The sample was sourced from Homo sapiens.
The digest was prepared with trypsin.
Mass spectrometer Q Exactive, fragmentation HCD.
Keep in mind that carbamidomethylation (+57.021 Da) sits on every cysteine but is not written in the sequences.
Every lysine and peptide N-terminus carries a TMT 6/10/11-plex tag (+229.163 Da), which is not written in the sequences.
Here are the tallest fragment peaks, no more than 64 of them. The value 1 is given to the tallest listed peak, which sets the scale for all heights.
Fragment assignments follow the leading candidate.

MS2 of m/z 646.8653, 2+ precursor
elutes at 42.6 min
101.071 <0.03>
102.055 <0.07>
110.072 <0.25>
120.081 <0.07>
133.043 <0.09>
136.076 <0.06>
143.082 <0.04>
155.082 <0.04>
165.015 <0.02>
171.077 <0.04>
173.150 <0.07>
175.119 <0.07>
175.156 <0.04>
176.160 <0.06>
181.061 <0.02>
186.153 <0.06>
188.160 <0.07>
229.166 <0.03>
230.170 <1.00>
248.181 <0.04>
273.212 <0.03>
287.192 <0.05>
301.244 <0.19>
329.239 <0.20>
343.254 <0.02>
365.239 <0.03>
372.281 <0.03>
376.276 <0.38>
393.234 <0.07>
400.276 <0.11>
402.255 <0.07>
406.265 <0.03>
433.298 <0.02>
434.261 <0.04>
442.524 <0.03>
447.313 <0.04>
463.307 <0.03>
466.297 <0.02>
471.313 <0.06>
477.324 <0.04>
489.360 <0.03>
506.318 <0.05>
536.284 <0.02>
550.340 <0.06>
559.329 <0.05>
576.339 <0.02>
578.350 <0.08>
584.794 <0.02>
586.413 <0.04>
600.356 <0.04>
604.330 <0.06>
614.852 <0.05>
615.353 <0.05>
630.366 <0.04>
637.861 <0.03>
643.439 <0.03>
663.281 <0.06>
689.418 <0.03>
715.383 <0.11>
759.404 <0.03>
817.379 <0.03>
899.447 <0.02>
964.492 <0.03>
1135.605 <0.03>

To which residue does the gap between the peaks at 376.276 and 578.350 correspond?
The residue mass of tryptophan (W) with oxidation is 202.074, which matches the gap of 202.074.

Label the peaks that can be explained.
376.28 -> y1 +K | 578.35 -> y2 +W(ox) | 964.49 -> y6 | 329.24 -> b1 +V | 400.28 -> b2 +A | 471.31 -> b3 +A | 600.36 -> b4 +E | 715.38 -> b5 +D | 899.45 -> b6-H2O | 301.24 -> a1 | 372.28 -> a2 | 637.86 -> precursor-H2O++ | 102.06 -> E immonium | 230.17 -> cleaved tag

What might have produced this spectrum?
VAAEDW(ox)K, 0.90

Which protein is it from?
Immunoglobulin alpha-2 heavy chain (P0DOX2), residues 402 to 408 (other genes whose proteins hold it: 2).